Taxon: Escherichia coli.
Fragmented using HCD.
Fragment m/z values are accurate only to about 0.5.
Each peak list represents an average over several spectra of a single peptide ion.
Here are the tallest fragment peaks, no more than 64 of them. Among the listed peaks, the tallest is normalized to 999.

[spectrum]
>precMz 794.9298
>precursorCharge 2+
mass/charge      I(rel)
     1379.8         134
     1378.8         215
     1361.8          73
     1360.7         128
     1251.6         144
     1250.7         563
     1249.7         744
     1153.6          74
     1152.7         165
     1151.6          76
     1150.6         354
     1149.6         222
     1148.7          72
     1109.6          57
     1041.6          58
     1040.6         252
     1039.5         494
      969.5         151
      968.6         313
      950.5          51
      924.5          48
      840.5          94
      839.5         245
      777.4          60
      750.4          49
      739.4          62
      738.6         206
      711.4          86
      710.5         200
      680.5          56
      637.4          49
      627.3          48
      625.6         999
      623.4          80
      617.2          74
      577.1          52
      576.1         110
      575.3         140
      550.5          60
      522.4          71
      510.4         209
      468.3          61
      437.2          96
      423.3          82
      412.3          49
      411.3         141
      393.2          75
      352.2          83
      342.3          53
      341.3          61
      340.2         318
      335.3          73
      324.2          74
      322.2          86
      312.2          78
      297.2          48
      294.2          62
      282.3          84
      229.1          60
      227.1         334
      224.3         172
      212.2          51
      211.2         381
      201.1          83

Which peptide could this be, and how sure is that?
LPEPLAEESL[+6.0201]SAQAK - 0.99

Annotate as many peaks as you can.
y12^2: 625.6
y12: 1249.7
y12 M+1: 1250.7
y10: 1039.5
b2: 211.2
b3: 340.2
y9: 968.6
y10 M+1: 1040.6
y8: 839.5
y13: 1378.8
y14^2: 738.6
y7: 710.5
y11: 1152.7
y9 M+1: 969.5
y8-18^2: 411.3
y13 M+1: 1379.8
y13-18: 1360.7
b4: 437.2
y8 M+1: 840.5
b3-18: 322.2
y7 M+1: 711.4
y2-17: 201.1
y6: 623.4
a3: 312.2
y11 M+1: 1153.6
a5: 522.4
b5: 550.5
y9-18: 950.5
b7: 750.4

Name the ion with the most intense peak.
Ion y12^2 is the peak at m/z 625.6: the last 12 residues (PLAEESLSAQAK), charge 2+.

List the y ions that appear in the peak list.
y6, y7, y8, y9, y10, y11, y12, y13 and y14.